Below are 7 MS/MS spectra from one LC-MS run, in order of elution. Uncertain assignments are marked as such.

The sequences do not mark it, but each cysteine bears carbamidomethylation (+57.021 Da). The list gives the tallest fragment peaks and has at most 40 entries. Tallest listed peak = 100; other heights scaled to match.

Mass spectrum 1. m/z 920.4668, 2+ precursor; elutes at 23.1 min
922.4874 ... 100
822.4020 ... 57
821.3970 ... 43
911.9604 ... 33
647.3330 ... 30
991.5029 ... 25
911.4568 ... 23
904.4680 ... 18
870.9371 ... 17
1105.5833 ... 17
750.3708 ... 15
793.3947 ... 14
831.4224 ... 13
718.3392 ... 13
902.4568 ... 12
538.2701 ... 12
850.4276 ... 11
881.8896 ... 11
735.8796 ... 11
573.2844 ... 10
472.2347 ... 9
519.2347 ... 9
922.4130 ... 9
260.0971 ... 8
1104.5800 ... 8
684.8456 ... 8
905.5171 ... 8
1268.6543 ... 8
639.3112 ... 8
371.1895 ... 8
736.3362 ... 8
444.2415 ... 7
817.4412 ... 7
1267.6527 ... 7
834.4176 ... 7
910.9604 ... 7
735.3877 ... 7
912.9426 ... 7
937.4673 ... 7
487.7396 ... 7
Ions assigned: y4 at 519.2347 | y5 +K at 647.3330 | y7 +GL at 817.4412 | y8 +S at 904.4680 | y9 +S at 991.5029 | y10 +I at 1104.5800 | y11 +Y at 1267.6527 | y12²⁺ +T at 684.8456 | y13²⁺ +T at 735.3877 | y15²⁺ +GD at 821.3970 | y16²⁺ +V at 870.9371 | b4 at 371.1895 | b5 +T at 472.2347 | b6 +T at 573.2844 | b7 +Y at 736.3362 | y9-NH3²⁺ at 487.7396 | b7-H2O at 718.3392 | b8-H2O at 831.4224 | a5 at 444.2415 | p-H2O²⁺ at 911.4568 | p-NH3²⁺ at 911.9604 | y11 isotope at 1268.6543
Call: VVGDTTYISSGLKENEK (confidence 65%); VVGDTTYLSSGLKENEK (confidence 30%)
I/L variants: identical fragment masses.

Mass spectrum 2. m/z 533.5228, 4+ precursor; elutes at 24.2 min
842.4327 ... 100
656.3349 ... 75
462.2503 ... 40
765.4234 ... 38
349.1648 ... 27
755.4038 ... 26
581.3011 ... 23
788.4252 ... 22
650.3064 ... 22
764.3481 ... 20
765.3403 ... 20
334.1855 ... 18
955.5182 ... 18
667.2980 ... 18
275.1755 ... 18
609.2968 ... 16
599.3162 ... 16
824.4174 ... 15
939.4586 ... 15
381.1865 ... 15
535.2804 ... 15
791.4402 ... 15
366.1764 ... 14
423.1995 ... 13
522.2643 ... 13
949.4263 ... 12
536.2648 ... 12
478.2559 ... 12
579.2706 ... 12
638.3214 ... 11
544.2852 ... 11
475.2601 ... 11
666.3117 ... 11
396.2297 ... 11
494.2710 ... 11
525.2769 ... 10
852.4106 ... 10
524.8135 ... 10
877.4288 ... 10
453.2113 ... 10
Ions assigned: y3 +DSK at 349.1648 | y5 +HI at 599.3162 | y6 +G at 656.3349 | y7 +V at 755.4038 | y8 +S at 842.4327 | y9 +I at 955.5182 | y9²⁺ at 478.2559 | y10²⁺ +N at 535.2804 | b4 at 462.2503 | b9 at 877.4288 | y5-H2O at 581.3011 | y6-H2O at 638.3214 | y8-H2O at 824.4174 | b5-NH3 at 544.2852 | internal-PHV at 334.1855 | internal-HID at 366.1764 | internal-SVGH at 381.1865 | internal-GHID at 423.1995 | internal-HIDS at 453.2113 | internal-PHVMA at 536.2648
Call: INPHVMAGGNANISVGHIDSK (confidence 90%)
Mods: none
Molecular formula: C90H147N29O29S
Calculated monoisotopic mass: 2130.0640 Da
Precursor error: -0.9 ppm
Bonds covered: 9 of 20
From protein: Diaminopimelate decarboxylase (lysA, A0ABY0LP54)
Residues whose order the peaks leave open: I1-H4, V5-G9, N10-A11, H17-I18, D19-K21

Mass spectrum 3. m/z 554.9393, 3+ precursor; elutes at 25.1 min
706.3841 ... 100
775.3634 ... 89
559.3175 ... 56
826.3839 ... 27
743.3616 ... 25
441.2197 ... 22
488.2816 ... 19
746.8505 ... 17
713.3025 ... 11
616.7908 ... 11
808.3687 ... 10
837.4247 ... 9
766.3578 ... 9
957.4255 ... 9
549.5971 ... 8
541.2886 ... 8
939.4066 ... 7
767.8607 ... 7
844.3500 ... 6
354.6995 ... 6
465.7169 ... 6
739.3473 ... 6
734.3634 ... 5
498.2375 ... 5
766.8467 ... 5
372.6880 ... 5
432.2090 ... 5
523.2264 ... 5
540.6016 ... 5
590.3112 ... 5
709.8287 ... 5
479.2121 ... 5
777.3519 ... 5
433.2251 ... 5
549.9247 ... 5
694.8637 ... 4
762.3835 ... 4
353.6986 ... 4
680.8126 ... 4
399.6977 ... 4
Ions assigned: y5 at 488.2816 | y6 +A at 559.3175 | y7 +F at 706.3841 | y7²⁺ at 353.6986 | y8 +M at 837.4247 | y12²⁺ at 616.7908 | y14²⁺ +M(+15.99)L at 746.8505 | y14³⁺ at 498.2375 | y15²⁺ +G at 775.3634 | b7 at 739.3473 | b8 +S at 826.3839 | b9 +M at 957.4255 | b9²⁺ at 479.2121 | b13²⁺ at 680.8126 | y15-CH4SO²⁺ at 743.3616 | y15-H2O²⁺ at 766.3578 | y15-NH3²⁺ at 766.8467 | b8-CH4SO at 762.3835 | b8-H2O at 808.3687 | b9-H2O at 939.4066
Call: IGM(+15.99)LHGNSMFANAGVK (confidence 99%)
Mods: oxidation on M3
Molecular formula: C71H115N21O21S2
Calculated monoisotopic mass: 1661.8018 Da
Precursor error: -3.4 ppm
Bonds covered: 9 of 15
Residues whose order the peaks leave open: M3-L4, H5-N7, N12-A13, G14-K16

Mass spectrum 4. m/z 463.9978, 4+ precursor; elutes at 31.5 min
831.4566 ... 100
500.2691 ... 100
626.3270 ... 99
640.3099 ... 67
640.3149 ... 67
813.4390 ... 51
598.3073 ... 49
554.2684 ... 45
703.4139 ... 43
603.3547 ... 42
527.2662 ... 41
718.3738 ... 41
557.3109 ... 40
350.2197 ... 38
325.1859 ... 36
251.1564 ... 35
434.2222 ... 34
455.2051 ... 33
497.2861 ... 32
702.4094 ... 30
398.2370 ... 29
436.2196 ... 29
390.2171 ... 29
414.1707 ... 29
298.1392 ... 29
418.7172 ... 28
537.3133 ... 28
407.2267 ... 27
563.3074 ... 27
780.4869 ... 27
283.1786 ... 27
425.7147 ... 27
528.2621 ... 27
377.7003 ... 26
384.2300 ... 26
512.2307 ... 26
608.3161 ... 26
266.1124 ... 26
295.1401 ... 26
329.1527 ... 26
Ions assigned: y5 at 603.3547 | y6 +V at 702.4094 | y7 +E at 831.4566 | y9²⁺ +PA at 500.2691 | b3 +VIH at 350.2197 | b4 +F at 497.2861 | b5 +E at 626.3270 | y7-H2O at 813.4390 | y7-H2O²⁺ at 407.2267 | b5-H2O at 608.3161 | b7-H2O²⁺ at 418.7172 | internal-PAE at 298.1392 | internal-PAEVD at 512.2307
Call: VIHFEIDPAEVDKNVK (confidence 90%)
Mods: none
Molecular formula: C84H133N21O26
Calculated monoisotopic mass: 1851.9731 Da
Precursor error: -5.9 ppm
Bonds covered: 7 of 15
Residues whose order the peaks leave open: V1-H3, I6-D7, P8-A9, D12-K16

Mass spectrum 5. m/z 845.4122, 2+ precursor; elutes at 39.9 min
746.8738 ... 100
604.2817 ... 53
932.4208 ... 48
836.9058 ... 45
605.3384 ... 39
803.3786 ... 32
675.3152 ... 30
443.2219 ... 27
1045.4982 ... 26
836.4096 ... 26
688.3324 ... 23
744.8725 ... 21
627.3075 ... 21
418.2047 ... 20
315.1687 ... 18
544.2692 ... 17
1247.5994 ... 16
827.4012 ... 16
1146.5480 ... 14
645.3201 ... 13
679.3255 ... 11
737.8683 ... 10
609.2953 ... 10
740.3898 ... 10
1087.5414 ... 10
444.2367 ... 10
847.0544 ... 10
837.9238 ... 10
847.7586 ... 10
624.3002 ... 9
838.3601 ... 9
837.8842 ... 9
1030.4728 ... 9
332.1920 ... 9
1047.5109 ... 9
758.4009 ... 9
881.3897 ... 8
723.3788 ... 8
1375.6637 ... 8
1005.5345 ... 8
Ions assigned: y3 +ENR at 418.2047 | y4 +W at 604.2817 | y5 +A at 675.3152 | y6 +Q at 803.3786 | y7 +E at 932.4208 | y8 +I at 1045.4982 | y9 +T at 1146.5480 | y10 +T at 1247.5994 | y10²⁺ at 624.3002 | y11 +Q at 1375.6637 | y11²⁺ at 688.3324 | y12²⁺ +L at 744.8725 | b3 +NSL at 315.1687 | b4 +Q at 443.2219 | b5 +T at 544.2692 | b6 +T at 645.3201 | b7 +I at 758.4009 | y11-H2O²⁺ at 679.3255 | b6-H2O at 627.3075 | b7-H2O at 740.3898 | p-H2O²⁺ at 836.4096 | p-NH3²⁺ at 836.9058
Call: NSLQTTIEQAWENR (confidence 99%)
Mods: none
Molecular formula: C71H112N22O26
Calculated monoisotopic mass: 1688.8118 Da
Precursor error: -1.2 ppm
Bonds covered: 10 of 13
Residues whose order the peaks leave open: N1-S2, E12-R14

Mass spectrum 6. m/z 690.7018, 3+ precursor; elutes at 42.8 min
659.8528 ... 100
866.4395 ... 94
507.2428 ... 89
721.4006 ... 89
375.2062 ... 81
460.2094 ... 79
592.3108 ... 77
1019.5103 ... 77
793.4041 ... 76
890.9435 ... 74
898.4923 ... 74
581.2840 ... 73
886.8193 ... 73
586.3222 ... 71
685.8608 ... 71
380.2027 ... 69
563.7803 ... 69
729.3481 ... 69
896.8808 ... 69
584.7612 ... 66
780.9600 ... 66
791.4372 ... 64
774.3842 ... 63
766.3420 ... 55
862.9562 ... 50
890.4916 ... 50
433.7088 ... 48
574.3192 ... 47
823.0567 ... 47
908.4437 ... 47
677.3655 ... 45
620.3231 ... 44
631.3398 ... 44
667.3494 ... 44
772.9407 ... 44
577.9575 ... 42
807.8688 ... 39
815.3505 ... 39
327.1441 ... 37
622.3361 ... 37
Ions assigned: b6 at 729.3481 | b7²⁺ +H at 433.7088 | b8²⁺ +F at 507.2428 | b9²⁺ +I at 563.7803 | b10²⁺ +I at 620.3231
Call: DRSELQHFIIQLQDSIK (confidence 90%)
Mods: none
Molecular formula: C91H148N26O29
Calculated monoisotopic mass: 2069.0906 Da
Precursor error: -3.4 ppm
Bonds covered: 5 of 16
Residues whose order the peaks leave open: D1-Q6, Q11-K17

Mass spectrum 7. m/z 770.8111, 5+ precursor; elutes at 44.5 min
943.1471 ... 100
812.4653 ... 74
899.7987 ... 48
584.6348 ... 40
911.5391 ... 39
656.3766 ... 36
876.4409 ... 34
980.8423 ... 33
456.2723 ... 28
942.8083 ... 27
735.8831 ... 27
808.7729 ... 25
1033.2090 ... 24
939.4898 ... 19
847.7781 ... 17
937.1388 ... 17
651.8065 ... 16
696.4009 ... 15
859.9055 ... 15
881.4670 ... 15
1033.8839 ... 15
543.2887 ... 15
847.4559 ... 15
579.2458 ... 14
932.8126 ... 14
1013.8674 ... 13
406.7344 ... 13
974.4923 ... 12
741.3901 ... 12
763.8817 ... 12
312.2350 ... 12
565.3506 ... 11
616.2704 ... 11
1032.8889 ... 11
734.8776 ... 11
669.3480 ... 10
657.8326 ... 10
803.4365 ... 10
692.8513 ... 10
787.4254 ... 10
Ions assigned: y6 at 696.4009 | y8 +YD at 974.4923 | y13²⁺ at 741.3901 | y21³⁺ at 808.7729 | y24³⁺ +GTD at 899.7987 | y25³⁺ +E at 942.8083 | b5 at 543.2887 | b6 +I at 656.3766 | b8 +VG at 812.4653 | b9 +V at 911.5391 | b28³⁺ at 1013.8674
Call: LPAFNIVGVLEGTDPVLKNEYVVLSAHYDHIGIEK (confidence 90%)
Mods: none
Molecular formula: C178H277N43O52
Calculated monoisotopic mass: 3849.0353 Da
Precursor error: -4.2 ppm
Bonds covered: 11 of 34
Residues whose order the peaks leave open: L1-N5, V7-G8, G12-D14, P15-V22, V23-H27, H30-K35

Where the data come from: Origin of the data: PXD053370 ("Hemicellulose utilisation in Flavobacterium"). The sample was taken from Flavobacterium sp. F52. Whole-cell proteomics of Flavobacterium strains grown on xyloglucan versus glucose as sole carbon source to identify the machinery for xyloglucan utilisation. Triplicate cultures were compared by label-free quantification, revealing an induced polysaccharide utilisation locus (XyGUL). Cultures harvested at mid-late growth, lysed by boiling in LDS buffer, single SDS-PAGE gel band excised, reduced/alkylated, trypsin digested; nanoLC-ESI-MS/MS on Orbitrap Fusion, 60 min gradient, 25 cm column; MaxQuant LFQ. Sample conditions: strain: DSM2064 (UW101); material: whole cells; medium: minimal A medium with xyloglucan. Digestion protease: trypsin. The instrument in this experiment was Orbitrap Fusion.